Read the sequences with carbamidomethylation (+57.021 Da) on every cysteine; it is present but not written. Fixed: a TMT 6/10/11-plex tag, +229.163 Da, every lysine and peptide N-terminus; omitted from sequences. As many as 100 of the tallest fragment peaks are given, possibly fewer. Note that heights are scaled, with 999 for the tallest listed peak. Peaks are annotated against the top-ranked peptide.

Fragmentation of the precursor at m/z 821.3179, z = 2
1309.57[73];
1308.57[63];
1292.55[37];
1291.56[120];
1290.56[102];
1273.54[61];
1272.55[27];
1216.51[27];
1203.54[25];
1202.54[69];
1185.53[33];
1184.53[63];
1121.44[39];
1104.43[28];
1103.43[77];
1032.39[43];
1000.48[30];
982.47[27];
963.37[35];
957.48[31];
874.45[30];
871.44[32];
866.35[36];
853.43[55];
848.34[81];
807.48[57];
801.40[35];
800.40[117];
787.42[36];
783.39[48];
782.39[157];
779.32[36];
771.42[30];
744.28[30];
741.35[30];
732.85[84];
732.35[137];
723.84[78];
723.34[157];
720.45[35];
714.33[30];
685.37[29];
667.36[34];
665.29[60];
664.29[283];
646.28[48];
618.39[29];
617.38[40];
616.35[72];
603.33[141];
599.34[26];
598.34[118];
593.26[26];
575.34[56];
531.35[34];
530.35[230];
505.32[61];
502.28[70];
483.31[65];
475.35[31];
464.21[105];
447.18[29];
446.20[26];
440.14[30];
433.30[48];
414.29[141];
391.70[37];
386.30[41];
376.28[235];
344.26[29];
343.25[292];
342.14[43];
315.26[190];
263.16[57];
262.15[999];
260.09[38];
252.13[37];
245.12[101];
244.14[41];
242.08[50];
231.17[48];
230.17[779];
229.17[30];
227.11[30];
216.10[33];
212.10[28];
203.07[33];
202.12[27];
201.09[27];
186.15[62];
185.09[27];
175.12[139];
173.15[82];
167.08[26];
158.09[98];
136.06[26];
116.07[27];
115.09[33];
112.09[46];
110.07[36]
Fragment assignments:
y1+	175.12
y2+	342.14
y6+	744.28
b1+	343.25
b2+	414.29
y1-NH3+	158.09
y2-H3PO4+	244.14
y3-NH3+	440.14
y4-H3PO4+	446.20
y5-H3PO4+	575.34
y6-H3PO4+	646.28
y8-H3PO4+	848.34
y9-H3PO4+	963.37
b3-H3PO4+	483.31
b4-H3PO4+	598.34
b5-H3PO4+	685.37
b6-H3PO4+	800.40
b7-H3PO4+	871.44
b8-H3PO4+	1000.48
b10-H3PO4+	1202.54
a1+	315.26
a2+	386.30
b4-H3PO4+ iso1	599.34
b6-H3PO4+ iso1	801.40
b10-H3PO4+ iso1	1203.54
Sequences that fit:
1. LAS(ph)DSDAESDS(ph)R	45%
2. LAS(ph)DS(ph)DAESDSR	25%
3. LAS(ph)DSDAES(ph)DSR	25%
Species: Mus musculus

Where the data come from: Sample species: Mus musculus. Sample details: strain: C57BL/6J; material: pancreatic islets. The fragment scans are low resolution (about ±0.5 m/z).